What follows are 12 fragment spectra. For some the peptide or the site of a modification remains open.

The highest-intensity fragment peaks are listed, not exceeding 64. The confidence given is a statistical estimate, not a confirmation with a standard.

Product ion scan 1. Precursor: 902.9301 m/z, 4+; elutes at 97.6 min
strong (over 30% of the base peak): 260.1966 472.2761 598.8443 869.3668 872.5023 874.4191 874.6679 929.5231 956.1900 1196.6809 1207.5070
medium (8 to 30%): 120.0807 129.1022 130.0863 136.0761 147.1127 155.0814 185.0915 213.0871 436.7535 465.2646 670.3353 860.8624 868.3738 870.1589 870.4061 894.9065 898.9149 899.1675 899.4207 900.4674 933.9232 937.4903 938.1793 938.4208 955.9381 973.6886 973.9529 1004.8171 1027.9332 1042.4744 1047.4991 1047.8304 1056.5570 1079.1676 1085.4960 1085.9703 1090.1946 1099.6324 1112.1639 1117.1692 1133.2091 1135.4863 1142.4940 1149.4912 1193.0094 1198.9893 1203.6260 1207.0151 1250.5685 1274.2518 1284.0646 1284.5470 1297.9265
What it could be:
#1 DPQQEDFLQGRMPGNPYSSNEPGIGPLMRDIK with a sodium ion in place of a proton (+21.982 Da); the site is not settled 40%
Fragment annotation: 120.08 immonium F, 129.10 y(1)-H2O, 130.09 y(1)-NH3, 136.08 immonium Y, 147.11 y(1), 155.08 int PG, 185.09 a(2), 213.09 b(2), 260.20 y(2), 436.75 y(7)++, 465.26 y(8)++, 598.84 y(11)++, 868.37 b(15)++, 872.50 y(7), 929.52 y(8), 1047.50 y(28)+++, 1047.83 y(28)+++ isotope, 1090.19 y(29)+++, 1099.63 y(10), 1117.17 b(30)+++, 1142.49 b(20)++, 1196.68 y(11), 1207.02 b(21)++, 1207.51 b(21)++ isotope

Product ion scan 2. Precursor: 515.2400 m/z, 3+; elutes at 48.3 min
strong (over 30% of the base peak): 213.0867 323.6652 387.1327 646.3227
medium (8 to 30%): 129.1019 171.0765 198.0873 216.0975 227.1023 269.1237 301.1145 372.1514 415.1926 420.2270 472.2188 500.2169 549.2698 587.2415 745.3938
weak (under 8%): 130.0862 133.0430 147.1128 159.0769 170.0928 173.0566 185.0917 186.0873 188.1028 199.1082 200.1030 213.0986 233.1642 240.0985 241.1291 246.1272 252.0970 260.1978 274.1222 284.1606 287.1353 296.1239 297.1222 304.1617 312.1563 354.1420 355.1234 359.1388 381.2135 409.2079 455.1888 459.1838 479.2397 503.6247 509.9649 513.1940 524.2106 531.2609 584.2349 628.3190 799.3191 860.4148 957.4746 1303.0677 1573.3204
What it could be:
#1 (cam)-ASAQGDPDVPEC(cam)LK 75%
Fragment annotation: 129.10 y(1)-H2O, 130.09 y(1)-NH3, 133.04 immonium C(cam), 147.11 y(1), 159.08 int SA, 173.06 int GD, 185.09 int DP-CO, 186.09 int QG, 188.10 a(2), 198.09 b(2)-H2O, 199.11 int PE-CO, 200.10 int AQ, 213.09 int DP, 216.10 b(2), 227.10 int PE, 246.13 int C(cam)L-CO, 260.20 y(2), 269.12 b(3)-H2O, 274.12 int C(cam)L, 287.14 b(3), 301.11 int QGD, 312.16 int PDV, 323.67 y(5)++, 372.15 int AQGD, 387.13 int PEC(cam), 409.21 int PDVP, 415.19 b(4), 420.23 y(3), 455.19 b(5)-NH3, 472.22 b(5), 479.24 y(8)++, 500.22 int PEC(cam)L, 531.26 y(4)-H2O, 549.27 y(4), 587.24 b(6), 646.32 y(5), 745.39 y(6), 799.32 b(8), 860.41 y(7), 957.47 y(8)

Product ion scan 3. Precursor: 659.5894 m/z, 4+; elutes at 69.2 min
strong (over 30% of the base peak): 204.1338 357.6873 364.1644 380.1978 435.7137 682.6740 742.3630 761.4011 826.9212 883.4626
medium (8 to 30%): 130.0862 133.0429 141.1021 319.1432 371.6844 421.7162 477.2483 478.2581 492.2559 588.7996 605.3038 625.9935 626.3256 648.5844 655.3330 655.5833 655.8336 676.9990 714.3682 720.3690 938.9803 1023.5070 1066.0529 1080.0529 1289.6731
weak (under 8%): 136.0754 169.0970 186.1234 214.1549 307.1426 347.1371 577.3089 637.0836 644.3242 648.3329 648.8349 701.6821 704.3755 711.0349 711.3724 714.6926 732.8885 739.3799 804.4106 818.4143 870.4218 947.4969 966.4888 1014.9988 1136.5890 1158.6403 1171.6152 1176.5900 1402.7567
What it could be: no peptide assigned

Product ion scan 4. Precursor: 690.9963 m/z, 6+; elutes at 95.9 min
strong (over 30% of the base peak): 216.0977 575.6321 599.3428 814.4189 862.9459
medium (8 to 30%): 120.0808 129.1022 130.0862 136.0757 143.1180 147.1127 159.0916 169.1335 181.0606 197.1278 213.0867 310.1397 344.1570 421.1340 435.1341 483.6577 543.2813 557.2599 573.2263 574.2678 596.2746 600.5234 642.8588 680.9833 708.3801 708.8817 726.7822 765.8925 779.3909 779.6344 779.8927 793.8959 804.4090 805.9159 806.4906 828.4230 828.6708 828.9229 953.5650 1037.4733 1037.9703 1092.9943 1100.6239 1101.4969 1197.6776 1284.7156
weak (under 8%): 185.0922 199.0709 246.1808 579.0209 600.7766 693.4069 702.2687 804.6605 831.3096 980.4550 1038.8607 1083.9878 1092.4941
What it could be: no confident match

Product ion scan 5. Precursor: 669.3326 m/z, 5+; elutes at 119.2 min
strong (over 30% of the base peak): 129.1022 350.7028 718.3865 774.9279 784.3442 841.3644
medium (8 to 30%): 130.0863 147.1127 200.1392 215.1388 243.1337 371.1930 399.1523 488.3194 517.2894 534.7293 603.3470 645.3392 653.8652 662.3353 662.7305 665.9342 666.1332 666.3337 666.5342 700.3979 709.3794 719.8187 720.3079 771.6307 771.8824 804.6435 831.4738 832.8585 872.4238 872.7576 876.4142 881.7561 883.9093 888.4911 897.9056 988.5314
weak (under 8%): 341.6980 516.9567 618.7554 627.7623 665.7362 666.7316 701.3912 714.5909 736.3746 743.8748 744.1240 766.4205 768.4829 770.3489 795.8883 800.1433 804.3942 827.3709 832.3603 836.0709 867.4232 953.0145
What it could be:
#1 LEQVSSDEGIGTLAENLLEALREHPDVNKK with a potassium ion in place of a proton (+37.956 Da) (unlocalised) 40%
Fragment annotation: 129.10 y(1)-H2O, 130.09 y(1)-NH3, 147.11 y(1), 215.14 a(2), 243.13 b(2), 341.70 y(6)-H2O++, 350.70 y(6)++, 371.19 b(3), 488.32 y(4), 516.96 y(13)+++, 517.29 y(13)+++ isotope, 603.35 y(5), 653.87 y(11)++, 665.74 precursor-H2O^5, 665.93 precursor-NH3^5, 666.13 precursor-NH3^5 isotope, 666.33 precursor-NH3^5 2nd isotope, 666.53 precursor-NH3^5 3rd isotope, 700.40 y(6), 709.38 y(12)-H2O++, 718.39 y(12)++, 766.42 y(13)-NH3++, 774.93 y(13)++, 831.47 y(14)++, 881.76 b(24)+++, 888.49 y(15)++, 953.01 y(16)++, 988.53 y(17)++

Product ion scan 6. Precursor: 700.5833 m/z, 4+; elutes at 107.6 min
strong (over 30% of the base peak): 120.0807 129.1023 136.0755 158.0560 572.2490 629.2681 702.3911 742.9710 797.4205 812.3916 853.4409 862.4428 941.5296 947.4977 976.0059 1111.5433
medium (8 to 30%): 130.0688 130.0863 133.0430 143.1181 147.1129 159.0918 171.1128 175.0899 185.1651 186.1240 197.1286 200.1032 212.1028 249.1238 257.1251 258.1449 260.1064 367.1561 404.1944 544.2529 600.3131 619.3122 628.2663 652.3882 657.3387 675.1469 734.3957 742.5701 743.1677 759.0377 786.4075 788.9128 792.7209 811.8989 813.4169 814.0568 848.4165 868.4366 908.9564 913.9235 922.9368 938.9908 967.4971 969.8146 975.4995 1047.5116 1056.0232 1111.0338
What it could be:
#1 MAGVMAQC(cam)GGLEC(cam)MLN(deam)RLAGIRDFK 75%
Fragment annotation: 120.08 immonium F, 129.10 y(1)-H2O, 130.09 y(1)-NH3, 133.04 immonium C(cam), 147.11 y(1), 175.09 a(2), 260.11 b(3), 652.39 y(11)++, 788.91 y(13)-H2O++, 853.44 y(14)-H2O++, 862.44 y(14)++, 938.99 y(16)-NH3++, 947.50 y(16)++, 967.50 y(17)-NH3++, 976.01 y(17)++, 1047.51 y(18)-NH3++, 1056.02 y(18)++, 1111.54 y(19)-NH3++

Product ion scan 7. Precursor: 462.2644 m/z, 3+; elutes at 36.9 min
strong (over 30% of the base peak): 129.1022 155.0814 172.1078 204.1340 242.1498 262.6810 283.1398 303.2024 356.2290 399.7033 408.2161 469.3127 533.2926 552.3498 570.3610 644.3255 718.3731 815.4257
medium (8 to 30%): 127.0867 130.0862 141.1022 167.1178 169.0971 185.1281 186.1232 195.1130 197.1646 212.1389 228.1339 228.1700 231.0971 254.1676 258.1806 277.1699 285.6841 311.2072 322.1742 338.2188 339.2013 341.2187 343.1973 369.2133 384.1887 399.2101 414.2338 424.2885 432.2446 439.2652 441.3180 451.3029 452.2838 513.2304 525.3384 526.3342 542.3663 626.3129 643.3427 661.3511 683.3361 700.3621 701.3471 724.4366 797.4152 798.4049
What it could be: unknown

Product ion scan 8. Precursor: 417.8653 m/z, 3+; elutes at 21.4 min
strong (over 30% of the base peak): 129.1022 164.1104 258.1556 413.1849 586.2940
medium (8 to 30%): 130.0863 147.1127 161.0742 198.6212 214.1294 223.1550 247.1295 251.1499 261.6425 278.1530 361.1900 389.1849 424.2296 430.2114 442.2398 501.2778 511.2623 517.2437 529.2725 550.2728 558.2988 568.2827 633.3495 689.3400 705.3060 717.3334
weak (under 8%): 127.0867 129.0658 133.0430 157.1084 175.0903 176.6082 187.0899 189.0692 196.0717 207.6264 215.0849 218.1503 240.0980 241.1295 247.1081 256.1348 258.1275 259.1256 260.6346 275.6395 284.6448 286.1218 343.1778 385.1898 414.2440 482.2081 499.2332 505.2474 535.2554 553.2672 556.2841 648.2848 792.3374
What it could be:
#1 RTPSSGMSST(-h2o)MK 85%
Fragment annotation: 129.10 y(1)-H2O, 130.09 y(1)-NH3, 147.11 y(1), 161.07 int GM-CO, 187.09 int T(-h2o)M-CO, 189.07 int GM, 215.08 int T(-h2o)M, 241.13 b(2)-NH3, 256.13 b(5)-H2O++, 258.16 b(2), 259.13 y(5)-H2O++, 278.15 y(2), 284.64 b(6)-H2O++, 343.18 y(3)-H2O, 361.19 y(3), 414.24 a(4), 424.23 b(4)-H2O, 430.21 y(4)-H2O, 442.24 b(4), 501.28 a(5), 511.26 b(5)-H2O, 517.24 y(5)-H2O, 529.27 b(5), 535.26 y(5), 558.30 a(6), 568.28 b(6)-H2O, 586.29 b(6), 648.28 y(6)-H2O, 689.34 a(7), 705.31 y(7)-H2O, 717.33 b(7), 792.34 y(8)-H2O

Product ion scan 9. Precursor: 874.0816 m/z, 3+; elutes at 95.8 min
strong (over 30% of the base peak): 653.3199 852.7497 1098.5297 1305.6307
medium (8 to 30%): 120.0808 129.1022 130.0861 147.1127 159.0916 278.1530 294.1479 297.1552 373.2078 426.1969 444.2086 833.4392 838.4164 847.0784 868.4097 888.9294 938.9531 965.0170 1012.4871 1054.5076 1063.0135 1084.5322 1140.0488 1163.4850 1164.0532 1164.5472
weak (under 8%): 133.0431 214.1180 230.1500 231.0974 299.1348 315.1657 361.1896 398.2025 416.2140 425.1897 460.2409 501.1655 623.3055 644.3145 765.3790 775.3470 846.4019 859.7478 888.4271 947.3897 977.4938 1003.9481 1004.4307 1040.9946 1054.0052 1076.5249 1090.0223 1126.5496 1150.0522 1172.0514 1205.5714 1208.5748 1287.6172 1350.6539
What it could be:
#1 (carb)-GLC(cam)TGC(cam)SRLDRTEIITFTAM(ox)MK 45%
#2 (carb)-GLC(cam)TGC(cam)SRLDRTEIITFTAMM(ox)K 30%
The fragments leave the site open.
Fragment annotation (best match): 120.08 immonium F, 129.10 y(1)-H2O, 130.09 y(1)-NH3, 133.04 immonium C(cam), 147.11 y(1), 214.12 b(2), 278.15 y(2), 299.13 y(5)++, 361.19 y(3)-CH4SO, 425.19 y(3), 775.35 b(13)++, 852.75 precursor-CH4SO+++, 868.41 precursor-NH3+++, 888.43 b(15)++, 888.93 b(15)++ isotope, 938.95 b(16)++, 1012.49 b(17)++, 1054.01 b(18)-H2O++, 1054.51 b(18)-NH3++, 1063.01 b(18)++, 1090.02 b(19)-NH3++, 1098.53 b(19)++, 1163.49 b(10), 1172.05 b(20)++

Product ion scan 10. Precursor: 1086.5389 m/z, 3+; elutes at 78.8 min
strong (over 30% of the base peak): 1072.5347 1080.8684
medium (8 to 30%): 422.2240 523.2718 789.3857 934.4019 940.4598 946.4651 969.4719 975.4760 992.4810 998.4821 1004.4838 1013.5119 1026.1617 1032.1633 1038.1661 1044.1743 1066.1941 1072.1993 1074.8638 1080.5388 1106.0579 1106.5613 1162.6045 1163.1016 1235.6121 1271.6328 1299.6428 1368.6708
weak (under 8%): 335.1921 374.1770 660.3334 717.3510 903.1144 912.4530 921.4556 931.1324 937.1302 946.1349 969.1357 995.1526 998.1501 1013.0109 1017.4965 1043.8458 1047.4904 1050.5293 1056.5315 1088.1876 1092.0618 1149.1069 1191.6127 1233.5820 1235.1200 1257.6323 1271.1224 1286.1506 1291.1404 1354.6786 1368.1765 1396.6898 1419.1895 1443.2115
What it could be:
#1 (carb)-SSRTSVQPTFTASQYRALSVLGC(cam)GHTSSTK 30%
Fragment annotation: 335.19 y(3), 374.18 b(3), 422.22 y(4), 523.27 y(5), 660.33 y(6), 717.35 y(7), 789.39 b(7), 912.45 b(16)-NH3++, 934.40 y(9), 969.47 b(9)-H2O, 1004.48 b(18)-NH3++, 1013.01 b(18)++, 1013.51 b(18)++ isotope, 1047.49 y(10), 1056.53 b(19)++, 1080.54 precursor-H2O+++, 1080.87 precursor-NH3+++, 1106.06 b(20)++, 1106.56 b(20)++ isotope, 1162.60 b(21)++, 1163.10 b(21)++ isotope, 1233.58 y(12), 1235.12 y(23)++, 1235.61 b(11), 1271.12 b(23)++, 1271.63 b(23)++ isotope, 1291.14 b(24)-NH3++, 1299.64 b(24)++, 1368.18 b(25)++, 1368.67 b(25)++ isotope

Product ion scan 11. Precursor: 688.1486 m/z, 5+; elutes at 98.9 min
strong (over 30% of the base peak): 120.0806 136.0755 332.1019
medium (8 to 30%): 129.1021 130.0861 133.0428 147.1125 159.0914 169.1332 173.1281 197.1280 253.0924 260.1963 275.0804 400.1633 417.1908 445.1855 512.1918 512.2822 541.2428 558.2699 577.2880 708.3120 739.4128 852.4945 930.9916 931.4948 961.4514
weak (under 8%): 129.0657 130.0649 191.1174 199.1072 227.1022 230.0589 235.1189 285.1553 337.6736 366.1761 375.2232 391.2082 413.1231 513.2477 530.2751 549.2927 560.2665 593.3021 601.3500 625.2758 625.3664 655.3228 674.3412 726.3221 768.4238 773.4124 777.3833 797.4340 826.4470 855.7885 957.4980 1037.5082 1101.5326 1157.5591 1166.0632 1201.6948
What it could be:
#1 DC(cam)HVLTFSSSGSVSDHLVLH(cam)PQLATGNFIIK 20%
#2 DC(cam)HVLTFSSSGSVSDH(cam)LVLHPQLATGNFIIK 15%
The fragments leave the site open.
Fragment annotation (best match): 120.08 immonium F, 129.10 y(1)-H2O, 130.09 y(1)-NH3, 133.04 immonium C(cam), 147.11 y(1), 260.20 y(2), 366.18 int DHL, 413.12 b(3), 512.19 b(4), 601.35 y(11)++, 625.28 b(5), 708.31 b(6)-H2O, 726.32 b(6), 768.42 y(21)+++, 797.43 y(22)+++, 826.45 y(23)+++, 852.49 y(15)-NH3++, 1201.69 y(11)

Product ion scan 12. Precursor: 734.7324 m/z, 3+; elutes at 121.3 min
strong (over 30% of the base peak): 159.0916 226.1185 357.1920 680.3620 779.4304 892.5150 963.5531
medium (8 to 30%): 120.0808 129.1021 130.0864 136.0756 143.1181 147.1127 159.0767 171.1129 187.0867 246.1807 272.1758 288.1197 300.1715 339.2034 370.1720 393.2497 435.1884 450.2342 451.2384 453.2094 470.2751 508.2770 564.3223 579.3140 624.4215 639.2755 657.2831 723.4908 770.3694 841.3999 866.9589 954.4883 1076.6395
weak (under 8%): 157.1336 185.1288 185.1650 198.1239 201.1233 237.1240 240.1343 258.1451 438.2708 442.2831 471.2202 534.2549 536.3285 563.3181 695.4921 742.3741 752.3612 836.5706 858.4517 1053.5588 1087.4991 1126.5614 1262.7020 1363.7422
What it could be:
#1 AVWLPGSQTE(cam)LAIVTADFVK 90%
Fragment annotation: 120.08 immonium F, 129.10 y(1)-H2O, 130.09 y(1)-NH3, 143.12 a(2), 147.11 y(1), 157.13 int LA-CO, 159.09 immonium W, 171.11 b(2), 185.13 int LA, 201.12 int VT, 246.18 y(2), 272.18 int WL-CO, 288.12 int TE(cam), 300.17 int WL, 357.19 b(3), 370.17 int PGSQ, 393.25 y(3), 435.19 int TADF, 442.28 a(4), 470.28 b(4), 471.22 int PGSQT, 508.28 y(4), 579.31 y(5), 657.28 int PGSQTE(cam), 680.36 y(6), 779.43 y(7), 858.45 y(16)-NH3++, 866.96 y(16)++, 892.52 y(8), 963.55 y(9), 1076.64 y(10), 1126.56 b(10), 1262.70 y(11), 1363.74 y(12)

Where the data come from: Digestion was done with trypsin. Recorded with HCD fragmentation (instrument: Orbitrap Exploris 480).